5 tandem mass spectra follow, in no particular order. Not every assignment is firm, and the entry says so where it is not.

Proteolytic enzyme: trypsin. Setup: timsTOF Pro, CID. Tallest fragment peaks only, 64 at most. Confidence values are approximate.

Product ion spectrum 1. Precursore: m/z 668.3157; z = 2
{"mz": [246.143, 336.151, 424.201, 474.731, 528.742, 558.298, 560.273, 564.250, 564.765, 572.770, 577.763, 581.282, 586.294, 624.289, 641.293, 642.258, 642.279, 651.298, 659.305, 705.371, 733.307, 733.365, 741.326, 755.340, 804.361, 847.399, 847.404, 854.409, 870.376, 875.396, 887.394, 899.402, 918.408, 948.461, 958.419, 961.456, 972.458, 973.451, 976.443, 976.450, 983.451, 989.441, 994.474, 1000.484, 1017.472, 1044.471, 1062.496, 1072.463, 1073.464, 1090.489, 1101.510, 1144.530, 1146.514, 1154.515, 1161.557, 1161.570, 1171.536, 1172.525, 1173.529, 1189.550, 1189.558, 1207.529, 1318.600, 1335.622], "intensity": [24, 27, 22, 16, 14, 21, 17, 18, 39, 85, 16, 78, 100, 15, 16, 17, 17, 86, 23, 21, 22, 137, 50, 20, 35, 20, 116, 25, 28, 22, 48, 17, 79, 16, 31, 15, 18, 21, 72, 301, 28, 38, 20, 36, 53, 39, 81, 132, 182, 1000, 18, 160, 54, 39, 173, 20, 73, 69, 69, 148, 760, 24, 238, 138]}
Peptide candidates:
- TAYLHFNENVQ (confidence 0.99)
Marked peaks:
ion	m/z
y2	246.143
b3	336.151
b7++	424.201
a5	558.298
b5	586.294
precursor-H2O++	659.305
a6	705.371
y6-NH3	733.307
b6	733.365
b7	847.404
y7-NH3	870.376
y7	887.394
b8	976.450
y8-NH3	983.451
y8	1000.484
a9	1062.496
b9-NH3	1073.464
b9	1090.489
y9-NH3	1146.514
a10	1161.557
b10-H2O	1171.536
b10-NH3	1172.525
b10-NH3 isotope	1173.529
b10	1189.558
precursor	1335.622

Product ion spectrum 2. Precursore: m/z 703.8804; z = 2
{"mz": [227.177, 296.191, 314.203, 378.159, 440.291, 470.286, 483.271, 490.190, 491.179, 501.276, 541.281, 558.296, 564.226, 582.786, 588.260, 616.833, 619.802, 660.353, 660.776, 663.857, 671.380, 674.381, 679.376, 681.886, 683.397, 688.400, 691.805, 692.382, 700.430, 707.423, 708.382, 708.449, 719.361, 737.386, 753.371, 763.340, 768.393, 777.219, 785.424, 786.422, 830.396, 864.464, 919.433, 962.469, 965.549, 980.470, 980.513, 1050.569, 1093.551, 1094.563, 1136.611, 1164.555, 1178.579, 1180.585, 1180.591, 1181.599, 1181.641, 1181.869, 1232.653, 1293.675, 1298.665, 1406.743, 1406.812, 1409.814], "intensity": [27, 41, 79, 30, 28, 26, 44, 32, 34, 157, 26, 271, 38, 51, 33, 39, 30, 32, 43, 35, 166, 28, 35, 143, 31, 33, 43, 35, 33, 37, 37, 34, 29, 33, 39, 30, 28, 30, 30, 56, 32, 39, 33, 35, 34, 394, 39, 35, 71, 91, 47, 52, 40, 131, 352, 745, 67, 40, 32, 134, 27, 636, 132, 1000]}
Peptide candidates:
- LISLM(+31.99)SGELQRK (confidence 0.30)
Marked peaks:
ion	m/z
b2	227.177
b3-H2O	296.191
b3	314.203
y8-H2O	962.469
y8	980.470
y9	1093.551
y9 isotope	1094.563
y10	1180.591
y11	1293.675

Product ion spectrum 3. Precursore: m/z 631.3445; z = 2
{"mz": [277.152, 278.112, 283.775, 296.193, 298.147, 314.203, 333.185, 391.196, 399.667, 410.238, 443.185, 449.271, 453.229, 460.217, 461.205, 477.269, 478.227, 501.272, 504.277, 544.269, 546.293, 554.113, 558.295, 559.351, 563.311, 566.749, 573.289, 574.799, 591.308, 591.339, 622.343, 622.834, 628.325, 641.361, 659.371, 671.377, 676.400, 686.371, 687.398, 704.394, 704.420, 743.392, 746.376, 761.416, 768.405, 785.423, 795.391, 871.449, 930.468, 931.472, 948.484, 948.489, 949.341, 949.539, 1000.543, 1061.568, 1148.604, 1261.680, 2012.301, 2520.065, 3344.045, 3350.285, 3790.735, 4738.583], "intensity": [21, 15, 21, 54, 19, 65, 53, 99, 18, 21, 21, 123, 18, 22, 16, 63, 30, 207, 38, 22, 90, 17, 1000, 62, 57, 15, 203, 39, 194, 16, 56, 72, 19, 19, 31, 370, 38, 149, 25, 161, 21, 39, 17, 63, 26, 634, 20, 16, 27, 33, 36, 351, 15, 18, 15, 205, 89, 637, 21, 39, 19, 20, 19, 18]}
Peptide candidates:
- ISLYNIGPAASR (confidence 0.99)
Marked peaks:
ion	m/z
int(LY)	277.152
int(YN)	278.112
b3-H2O	296.193
b3	314.203
y3	333.185
int(LYN)	391.196
a4	449.271
b4	477.269
int(SLYN)	478.227
y5	501.272
int(LYNI)	504.277
y6	558.295
b5-H2O	573.289
y11++	574.799
b5	591.308
precursor-H2O++	622.343
precursor-NH3++	622.834
y7	671.377
a6	676.400
b6-H2O	686.371
b6	704.394
b7-H2O	743.392
b7	761.416
y8-NH3	768.405
y8	785.423
y9-H2O	930.468
y9-NH3	931.472
y9	948.489
b10	1000.543
y10	1061.568
y11	1148.604
precursor	1261.680

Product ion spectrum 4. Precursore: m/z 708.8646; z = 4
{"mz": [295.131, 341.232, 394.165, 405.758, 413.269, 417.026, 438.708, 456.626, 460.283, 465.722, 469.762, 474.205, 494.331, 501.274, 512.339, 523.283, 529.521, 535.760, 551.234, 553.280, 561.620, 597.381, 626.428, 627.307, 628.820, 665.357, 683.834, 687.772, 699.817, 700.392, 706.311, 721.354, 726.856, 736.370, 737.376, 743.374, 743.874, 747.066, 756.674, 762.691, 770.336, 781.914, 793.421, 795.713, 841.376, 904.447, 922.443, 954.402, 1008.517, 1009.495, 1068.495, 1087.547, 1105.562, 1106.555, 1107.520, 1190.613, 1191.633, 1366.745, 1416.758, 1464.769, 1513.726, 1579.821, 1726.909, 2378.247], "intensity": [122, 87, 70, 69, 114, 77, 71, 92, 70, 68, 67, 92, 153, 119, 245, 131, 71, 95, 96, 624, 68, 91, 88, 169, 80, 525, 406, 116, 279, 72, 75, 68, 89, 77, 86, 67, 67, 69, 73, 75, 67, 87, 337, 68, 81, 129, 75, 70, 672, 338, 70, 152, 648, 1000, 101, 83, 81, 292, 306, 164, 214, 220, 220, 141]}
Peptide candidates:
- VLLSVLGN(+0.98)HQGAGFANFPSQQAASAFAK via the M+1 peak (confidence 0.90)
Marked peaks:
ion	m/z
b4	413.269
b5-H2O	494.331
b5	512.339
y5	523.283
y11++	553.280
y25++++	627.307
y7	665.357
y13++	683.834
b16-NH3++	781.914
y8	793.421
y9-NH3	904.447
y10	1008.517
y20-NH3++	1009.495
y11-H2O	1087.547
y11	1105.562
b16	1579.821
b17	1726.909

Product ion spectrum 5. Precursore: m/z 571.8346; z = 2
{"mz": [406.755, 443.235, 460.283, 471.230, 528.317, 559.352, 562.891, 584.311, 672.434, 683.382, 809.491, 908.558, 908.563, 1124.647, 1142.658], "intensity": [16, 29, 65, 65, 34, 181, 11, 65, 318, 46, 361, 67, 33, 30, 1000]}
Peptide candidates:
- SFVHLVTALR (confidence 0.99)
Marked peaks:
ion	m/z
a4	443.235
y4	460.283
b4	471.230
y9++	528.317
y5	559.352
b5	584.311
y6	672.434
b6	683.382
y7	809.491
y8	908.563
precursor	1142.658